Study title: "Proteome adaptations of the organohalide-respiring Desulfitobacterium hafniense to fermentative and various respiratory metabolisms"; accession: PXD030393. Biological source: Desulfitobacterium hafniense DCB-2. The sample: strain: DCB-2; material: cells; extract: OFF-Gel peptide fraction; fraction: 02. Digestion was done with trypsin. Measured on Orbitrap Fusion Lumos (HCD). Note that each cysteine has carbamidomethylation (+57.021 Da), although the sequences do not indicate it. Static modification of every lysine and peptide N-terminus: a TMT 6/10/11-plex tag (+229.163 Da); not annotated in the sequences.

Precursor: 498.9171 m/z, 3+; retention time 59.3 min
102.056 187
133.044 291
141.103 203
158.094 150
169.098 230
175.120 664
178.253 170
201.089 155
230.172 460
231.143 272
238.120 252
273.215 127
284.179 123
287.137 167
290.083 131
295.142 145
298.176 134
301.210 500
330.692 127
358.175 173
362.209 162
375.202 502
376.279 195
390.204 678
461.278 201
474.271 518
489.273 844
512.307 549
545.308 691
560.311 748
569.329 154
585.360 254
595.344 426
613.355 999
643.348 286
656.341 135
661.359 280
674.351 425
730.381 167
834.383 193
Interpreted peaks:
175.120 → y1
375.202 → y3
474.271 → y4
545.308 → y5
674.351 → y6
834.383 → y7
390.204 → b1
489.273 → b2
560.311 → b3
661.359 → b4
158.094 → y1-NH3
287.137 → y2-NH3
358.175 → y3-NH3
656.341 → y6-H2O
643.348 → b4-H2O
362.209 → a1
461.278 → a2
201.089 → internal-EA
290.083 → internal-CE
102.056 → immonium E
133.044 → immonium C(cam)
230.172 → cleaved tag
Putative IDs:
1) CVATCEAVAER - secure
Mods: only the fixed ones | Molecular formula: C57[13C]4H104N17[15N]O21S2 | Precursor mass error: +8.4 ppm | Matched intensity: 62% | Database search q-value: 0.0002 | Measured neutral mass: 1493.729 Da